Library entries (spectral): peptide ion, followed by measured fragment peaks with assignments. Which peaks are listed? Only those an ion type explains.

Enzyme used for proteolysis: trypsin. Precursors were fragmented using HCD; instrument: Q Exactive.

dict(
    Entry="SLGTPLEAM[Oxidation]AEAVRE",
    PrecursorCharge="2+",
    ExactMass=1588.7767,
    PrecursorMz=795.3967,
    x=[159.076, 173.092, 173.128, 183.149, 201.087, 201.123, 211.144, 258.145, 304.161, 314.170, 331.197, 340.188, 341.183, 359.193, 403.232, 411.223, 474.267, 551.322, 584.302, 603.314, 616.303, 666.824, 674.346, 686.333, 757.383, 786.392, 821.384, 828.417, 892.417, 957.464, 1021.461, 1134.545, 1167.599, 1231.599, 1389.667],
    abundance=[12, 10, 45, 9, 13, 48, 9, 18, 12, 9, 6, 8, 9, 21, 5, 5, 11, 4, 9, 6, 100, 6, 11, 15, 5, 17, 11, 7, 25, 6, 24, 10, 30, 72, 9],
    annotation=["internal GT", "internal EA-CO", "a2", "internal PL-CO", "internal EA", "b2", "internal PL", "b3", "y2", "internal LEA", "a4", "internal PLE", "b4-H2O", "b4", "y3", "internal PLEA", "y4", "b6-H2O", "y11-CH4SO^2", "y5", "y11^2", "y12^2", "y6", "y13-H2O^2", "y7-CH4SO", "p-H2O^2", "y7", "y8-CH4SO", "y8", "y9-CH4SO", "y9", "y10", "y11-CH4SO", "y11", "y13"]
)
Probability correct: 0.99

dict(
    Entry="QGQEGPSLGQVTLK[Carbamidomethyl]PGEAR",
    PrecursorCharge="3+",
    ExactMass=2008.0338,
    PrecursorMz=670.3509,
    x=[175.119, 186.087, 246.156, 297.121, 299.172, 529.273, 606.840, 664.354, 664.679, 714.393, 755.425, 783.935, 827.478, 928.523, 1027.586],
    abundance=[49, 19, 27, 46, 16, 100, 29, 28, 32, 26, 49, 40, 25, 44, 17],
    annotation=["y1", "b2", "y2", "b3-NH3", "internal LGQ", "y5", "y11^2", "p-H2O^3", "p-NH3^3", "y6", "y14^2", "y15^2", "y7", "y8", "y9"]
)
Probability correct: 0.90